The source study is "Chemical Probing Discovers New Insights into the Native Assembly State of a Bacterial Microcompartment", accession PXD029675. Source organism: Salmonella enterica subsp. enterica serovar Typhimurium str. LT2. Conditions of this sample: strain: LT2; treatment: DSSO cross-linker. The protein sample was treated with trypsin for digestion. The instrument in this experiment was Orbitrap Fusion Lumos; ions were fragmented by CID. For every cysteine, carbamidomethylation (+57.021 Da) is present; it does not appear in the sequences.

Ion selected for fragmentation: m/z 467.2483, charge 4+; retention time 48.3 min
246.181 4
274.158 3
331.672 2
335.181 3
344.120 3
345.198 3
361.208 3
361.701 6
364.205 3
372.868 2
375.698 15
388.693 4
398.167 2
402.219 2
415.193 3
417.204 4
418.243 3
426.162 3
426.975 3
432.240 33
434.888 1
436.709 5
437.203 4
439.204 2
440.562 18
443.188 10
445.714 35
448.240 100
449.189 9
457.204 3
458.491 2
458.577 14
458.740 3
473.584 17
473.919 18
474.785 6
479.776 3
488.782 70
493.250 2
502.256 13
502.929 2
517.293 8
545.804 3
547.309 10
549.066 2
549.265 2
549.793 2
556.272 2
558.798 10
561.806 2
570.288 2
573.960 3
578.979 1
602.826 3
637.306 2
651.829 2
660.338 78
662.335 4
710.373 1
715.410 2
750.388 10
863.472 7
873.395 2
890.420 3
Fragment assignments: 246.181 y(2), 274.158 y(5)++, 331.672 y(6)++, 344.120 GGND internal, 361.208 y(3), 375.698 b(9)++, 388.693 y(7)++, 417.204 y(8)++, 432.240 b(10)++, 436.709 y(9)-H2O++, 437.203 y(9)-NH3++, 445.714 y(9)++, 448.240 y(4), 479.776 b(11)-H2O++, 488.782 b(11)++, 493.250 y(10)-H2O++, 502.256 y(10)++, 517.293 b(12)++, 545.804 b(13)++, 547.309 y(5), 549.793 y(11)-H2O++, 558.798 y(11)++, 602.826 b(14)++, 637.306 b(8), 651.829 b(15)-NH3++, 660.338 b(15)++, 662.335 y(6), 750.388 b(9), 863.472 b(10), 873.395 y(9)-NH3, 890.420 y(9)
Possible identities: {"GGAGHGSLIILGGNDVSDVK": "99%"}
Chemical formula: C79H132N24O28; Calculated mass: 1864.9643 Da; Error: -0.1 ppm; Matched intensity: 74%; Cleavages seen: 11 of 19